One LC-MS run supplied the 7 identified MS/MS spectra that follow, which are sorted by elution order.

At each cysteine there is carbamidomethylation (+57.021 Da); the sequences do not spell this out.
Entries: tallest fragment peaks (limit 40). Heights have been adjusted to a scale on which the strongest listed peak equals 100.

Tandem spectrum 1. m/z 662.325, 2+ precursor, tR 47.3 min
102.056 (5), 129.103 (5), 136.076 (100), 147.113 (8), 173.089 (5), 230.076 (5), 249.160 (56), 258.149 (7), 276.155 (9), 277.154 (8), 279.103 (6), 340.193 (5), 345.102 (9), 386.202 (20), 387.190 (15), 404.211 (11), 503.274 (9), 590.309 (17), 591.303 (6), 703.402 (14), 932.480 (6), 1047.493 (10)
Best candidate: LYDNDLSVQEK
Estimated confidence: 99%
Formula: C57H90N14O22
Interpreted peaks: y(1) 147.113, y(2) 276.155, y(3) 404.211, y(4) 503.274, y(5) 590.309, y(6) 703.402, y(8) 932.480, y(9) 1047.493, b(2) 277.154, y(1)-H2O 129.103, y(2)-H2O 258.149, y(3)-H2O 386.202, y(3)-NH3 387.190, a(2) 249.160, internal DN 230.076, internal DND 345.102, imm. E 102.056, imm. Y 136.076

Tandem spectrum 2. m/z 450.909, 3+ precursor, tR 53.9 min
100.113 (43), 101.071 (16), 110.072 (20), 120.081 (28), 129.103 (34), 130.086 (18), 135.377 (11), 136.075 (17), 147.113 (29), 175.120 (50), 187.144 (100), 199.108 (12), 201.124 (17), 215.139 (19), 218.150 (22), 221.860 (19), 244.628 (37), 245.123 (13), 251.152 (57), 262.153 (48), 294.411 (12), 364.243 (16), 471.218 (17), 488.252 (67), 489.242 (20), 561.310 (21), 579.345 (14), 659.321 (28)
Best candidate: LHLNTLGNPESR
Estimated confidence: 90%
Formula: C57H95N19O19
Interpreted peaks: y(1) 175.120, y(2) 262.153, y(4) 488.252, y(4)^2+ 244.628, y(6) 659.321, b(2) 251.152, b(3) 364.243, y(2)-NH3 245.123, y(4)-NH3 471.218, b(5)-H2O 561.310, internal TL-CO 187.144, internal TL 215.139, imm. H 110.072

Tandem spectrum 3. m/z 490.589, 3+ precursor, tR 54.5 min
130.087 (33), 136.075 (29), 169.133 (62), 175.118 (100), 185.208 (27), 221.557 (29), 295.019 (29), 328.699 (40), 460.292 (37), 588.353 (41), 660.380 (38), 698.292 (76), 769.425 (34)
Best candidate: M[Oxidation]GDHAVAIAQATIR
Estimated confidence: 90%
Formula: C61H104N20O20S
Interpreted peaks: y(1) 175.118, y(4) 460.292, y(5) 588.353, b(7) 698.292

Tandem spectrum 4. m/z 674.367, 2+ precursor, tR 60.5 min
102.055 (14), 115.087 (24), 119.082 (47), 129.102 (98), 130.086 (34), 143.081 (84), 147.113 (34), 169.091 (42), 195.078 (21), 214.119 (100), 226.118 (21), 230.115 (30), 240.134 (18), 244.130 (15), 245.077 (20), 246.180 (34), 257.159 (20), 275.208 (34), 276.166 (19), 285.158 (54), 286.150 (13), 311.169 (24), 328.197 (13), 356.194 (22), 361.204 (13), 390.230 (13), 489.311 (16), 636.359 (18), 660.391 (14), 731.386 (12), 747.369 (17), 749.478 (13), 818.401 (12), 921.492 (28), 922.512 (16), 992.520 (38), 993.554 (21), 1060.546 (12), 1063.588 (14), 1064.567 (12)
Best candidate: AAAAAAGDIFKDVK
Estimated confidence: 99%
Formula: C60H98N16O19
Interpreted peaks: y(1) 147.113, y(2) 246.180, y(3) 361.204, y(4) 489.311, y(5) 636.359, y(8) 921.492, y(10) 1063.588, b(2) 143.081, b(3) 214.119, b(4) 285.158, b(5) 356.194, y(1)-H2O 129.102, y(1)-NH3 130.086, a(2) 115.087, a(4) 257.159, a(5) 328.197, internal KD 244.130

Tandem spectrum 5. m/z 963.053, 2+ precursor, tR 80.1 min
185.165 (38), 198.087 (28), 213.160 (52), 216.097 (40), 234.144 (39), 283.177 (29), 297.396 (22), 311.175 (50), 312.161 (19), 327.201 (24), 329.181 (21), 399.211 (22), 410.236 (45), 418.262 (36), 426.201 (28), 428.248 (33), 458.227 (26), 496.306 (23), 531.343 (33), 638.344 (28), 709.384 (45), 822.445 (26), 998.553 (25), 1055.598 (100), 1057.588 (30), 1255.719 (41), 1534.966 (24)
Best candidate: IVNTLETVGGPVDVLAISK
Estimated confidence: 90%
Formula: C86H149N21O28
Interpreted peaks: y(2) 234.144, y(4) 418.262, y(5) 531.343, y(11) 1055.598, y(13) 1255.719, b(2) 213.160, b(3) 327.201, b(4) 428.248, b(4)-H2O 410.236, a(2) 185.165, internal NT-H2O 198.087, internal NT 216.097, internal NTL 329.181

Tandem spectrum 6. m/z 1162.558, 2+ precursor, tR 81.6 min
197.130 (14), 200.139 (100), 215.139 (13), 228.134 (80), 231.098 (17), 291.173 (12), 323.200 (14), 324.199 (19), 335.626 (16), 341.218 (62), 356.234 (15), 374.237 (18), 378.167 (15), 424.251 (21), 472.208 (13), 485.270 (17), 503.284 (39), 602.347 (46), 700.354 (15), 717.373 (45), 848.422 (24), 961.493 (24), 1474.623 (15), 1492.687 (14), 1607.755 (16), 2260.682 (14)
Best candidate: NLLTEFNSNNTDLMDVEQVK
Estimated confidence: 90%
Formula: C98H158N26O37S
Interpreted peaks: y(3) 374.237, y(4) 503.284, y(5) 602.347, y(6) 717.373, y(7) 848.422, y(8) 961.493, y(13) 1492.687, b(2) 228.134, b(3) 341.218, b(14) 1607.755, y(4)-H2O 485.270, b(4)-H2O 424.251, b(6)-H2O 700.354, a(2) 200.139, internal LT-H2O 197.130, internal LT 215.139, internal TE 231.098, internal TEF 378.167

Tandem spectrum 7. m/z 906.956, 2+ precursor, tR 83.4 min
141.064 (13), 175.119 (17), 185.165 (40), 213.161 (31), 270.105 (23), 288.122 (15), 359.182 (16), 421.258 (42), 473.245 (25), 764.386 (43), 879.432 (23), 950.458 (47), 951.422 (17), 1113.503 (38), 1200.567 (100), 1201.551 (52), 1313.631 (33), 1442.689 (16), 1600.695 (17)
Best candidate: VLGTELSYADVEDVFR
Estimated confidence: 99%
Formula: C81H125N19O28
Interpreted peaks: y(1) 175.119, y(3) 421.258, y(6) 764.386, y(7) 879.432, y(8) 950.458, y(9) 1113.503, y(10) 1200.567, y(11) 1313.631, y(12) 1442.689, b(2) 213.161, a(2) 185.165, internal GTE 288.122

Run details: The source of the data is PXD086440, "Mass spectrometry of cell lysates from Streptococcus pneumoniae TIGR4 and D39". The study's record names Streptococcus pneumoniae TIGR4 and Streptococcus pneumoniae D39. Sample conditions: strain: TIGR4; genotype: wild type; material: cell lysate; extract: size-exclusion fractions 4-5, >10 kDa, SDS-PAGE band. The proteins had been digested by trypsin. What were the spectra measured on? Q Exactive HF.